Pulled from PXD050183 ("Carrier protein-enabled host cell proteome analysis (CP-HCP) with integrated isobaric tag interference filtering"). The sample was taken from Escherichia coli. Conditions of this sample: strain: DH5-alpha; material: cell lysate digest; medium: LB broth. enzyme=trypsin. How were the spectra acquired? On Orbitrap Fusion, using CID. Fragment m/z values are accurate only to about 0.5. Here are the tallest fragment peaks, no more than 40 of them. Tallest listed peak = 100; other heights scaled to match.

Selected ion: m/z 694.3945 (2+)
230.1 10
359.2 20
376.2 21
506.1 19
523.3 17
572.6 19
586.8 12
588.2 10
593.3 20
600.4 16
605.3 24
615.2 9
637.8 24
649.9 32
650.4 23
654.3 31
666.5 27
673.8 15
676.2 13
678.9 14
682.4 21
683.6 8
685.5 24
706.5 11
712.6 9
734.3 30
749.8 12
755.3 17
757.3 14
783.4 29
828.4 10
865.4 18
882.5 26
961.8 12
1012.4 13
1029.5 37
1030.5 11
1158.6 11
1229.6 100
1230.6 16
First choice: (tmt)-EFVEMFK(tmt), firm
Precursor error: +8.7 ppm
Share of listed intensity explained: 40%
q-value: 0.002
Protein: Serine/threonine kinase YeaG (yeaG, P0ACY5)
Location: 260-266
Peptide ends: one end was not made by the enzyme
Order taken from the database: none
Fragment matches:
b1: 359.2
y1: 376.2
b2: 506.1
y2: 523.3
b3: 605.3
y3: 654.3
precursor-H2O++: 685.5
b4: 734.3
y4: 783.4
b5: 865.4
y5: 882.5
b6: 1012.4
y6: 1029.5
y6 isotope: 1030.5